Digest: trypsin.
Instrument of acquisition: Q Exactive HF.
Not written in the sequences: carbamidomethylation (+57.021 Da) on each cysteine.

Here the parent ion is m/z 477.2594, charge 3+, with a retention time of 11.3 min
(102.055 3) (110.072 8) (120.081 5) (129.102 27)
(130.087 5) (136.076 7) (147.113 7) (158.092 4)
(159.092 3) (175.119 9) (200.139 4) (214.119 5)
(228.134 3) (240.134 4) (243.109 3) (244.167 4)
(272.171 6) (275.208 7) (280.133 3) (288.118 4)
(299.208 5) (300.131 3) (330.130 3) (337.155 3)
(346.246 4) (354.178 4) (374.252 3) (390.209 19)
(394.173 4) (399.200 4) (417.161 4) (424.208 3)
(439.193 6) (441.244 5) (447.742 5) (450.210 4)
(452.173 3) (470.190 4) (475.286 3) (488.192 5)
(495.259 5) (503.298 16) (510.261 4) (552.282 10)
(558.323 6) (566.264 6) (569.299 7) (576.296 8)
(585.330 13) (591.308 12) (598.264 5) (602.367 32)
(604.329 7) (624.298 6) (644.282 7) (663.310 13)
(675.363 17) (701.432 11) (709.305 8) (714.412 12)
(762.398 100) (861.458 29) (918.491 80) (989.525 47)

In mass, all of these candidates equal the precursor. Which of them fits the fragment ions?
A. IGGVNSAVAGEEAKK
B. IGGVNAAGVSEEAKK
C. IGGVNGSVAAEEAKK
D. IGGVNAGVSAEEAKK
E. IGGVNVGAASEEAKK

Option D, IGGVNAGVSAEEAKK.

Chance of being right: 99%
What each peak is:
  762.398 y7
  918.491 y9
  989.525 y10
  861.458 y8
  129.102 y1-H2O
  675.363 y6
  552.282 y11++
  604.329 y5
  275.208 y2
  147.113 y1
  569.299 b7
  441.244 b5
  495.259 y10++
  130.087 y1-NH3
  214.119 VN internal
  417.161 SAEE internal
  346.246 y3
  200.139 a3
  288.118 SAE internal
  475.286 y4
  102.055 E immonium
  243.109 NAG internal
  228.134 b3
  330.130 AEE internal